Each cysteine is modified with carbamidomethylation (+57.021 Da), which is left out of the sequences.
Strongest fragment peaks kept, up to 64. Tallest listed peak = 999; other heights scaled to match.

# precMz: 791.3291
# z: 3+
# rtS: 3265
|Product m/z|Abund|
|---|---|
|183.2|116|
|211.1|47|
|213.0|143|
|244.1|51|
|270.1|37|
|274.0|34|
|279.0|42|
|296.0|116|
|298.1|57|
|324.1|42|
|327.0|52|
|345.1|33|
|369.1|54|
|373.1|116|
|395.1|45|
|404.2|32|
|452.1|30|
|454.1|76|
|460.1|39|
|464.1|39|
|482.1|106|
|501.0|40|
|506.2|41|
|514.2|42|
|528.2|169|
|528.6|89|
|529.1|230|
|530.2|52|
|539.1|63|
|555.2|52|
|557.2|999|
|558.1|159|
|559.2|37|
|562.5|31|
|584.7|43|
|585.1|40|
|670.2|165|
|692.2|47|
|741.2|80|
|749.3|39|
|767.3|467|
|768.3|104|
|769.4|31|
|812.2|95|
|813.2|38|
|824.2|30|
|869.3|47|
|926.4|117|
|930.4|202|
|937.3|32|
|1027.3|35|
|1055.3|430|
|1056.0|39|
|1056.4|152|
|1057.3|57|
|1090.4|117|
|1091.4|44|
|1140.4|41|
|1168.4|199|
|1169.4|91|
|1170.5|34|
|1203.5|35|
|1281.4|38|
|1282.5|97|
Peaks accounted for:
767.3 → y20^3+
1055.3 → b10
529.1 → b4
1168.4 → b11
528.2 → b10^2+
213.0 → y2
926.4 → b9
373.1 → y3
768.3 → y7
812.2 → b7
1169.4 → b11 isotope
741.2 → b6
369.1 → b3
530.2 → b4 isotope
869.3 → b8
584.7 → b11^2+
1281.4 → b12
813.2 → b7 isotope
769.4 → y7 isotope
Candidates, best first: {"ACHCPDAGGELICYQLPGCHG": 0.99}
PTMs: only the fixed ones; Elemental formula: C97H146N30O32S4; Matched intensity: 40%; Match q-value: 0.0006; Precursor neutral mass: 2370.965 Da

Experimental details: The digestion used trypsin. MS2 fragmentation method: HCD. MS2 resolution: low (0.5 m/z tolerance).